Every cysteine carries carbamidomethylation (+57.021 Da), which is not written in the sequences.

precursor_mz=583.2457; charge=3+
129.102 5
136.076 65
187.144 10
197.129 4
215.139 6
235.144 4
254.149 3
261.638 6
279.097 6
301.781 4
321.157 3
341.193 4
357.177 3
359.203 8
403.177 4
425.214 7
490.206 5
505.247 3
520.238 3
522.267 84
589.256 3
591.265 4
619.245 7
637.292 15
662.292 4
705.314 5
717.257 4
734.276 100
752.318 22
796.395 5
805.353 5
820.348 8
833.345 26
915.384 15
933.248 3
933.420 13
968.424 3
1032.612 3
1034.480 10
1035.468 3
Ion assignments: 136.076 (immonium Y), 261.638 (y_4++), 279.097 (int YD), 321.157 (y_2-NH3), 341.193 (int PSR), 403.177 (b_3), 425.214 (y_3), 490.206 (b_4), 522.267 (y_4), 619.245 (b_5), 637.292 (y_5), 717.257 (b_6-NH3), 734.276 (b_6), 752.318 (y_6), 805.353 (a_7), 833.345 (b_7), 915.384 (y_7)
Leading candidate: RMDSEDVYDDPSRY - secure, 99%
Modified residues: none; Molecular formula: C72H106N20O29S; Monoisotopic mass: 1746.7155 Da; Error: -0.1 ppm; Matched intensity: 76%; Cleavages seen: 9 of 13; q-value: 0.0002; Observed mass: 1746.715 Da

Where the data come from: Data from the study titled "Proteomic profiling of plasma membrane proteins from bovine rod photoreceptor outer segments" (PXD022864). Species listed for the study: Bos taurus and Mus musculus. Experimental condition: material: retina serial section; section number: 1. Proteins were cut into peptides with trypsin. The fragmentation method was HCD, and the measurements were made on Q Exactive HF.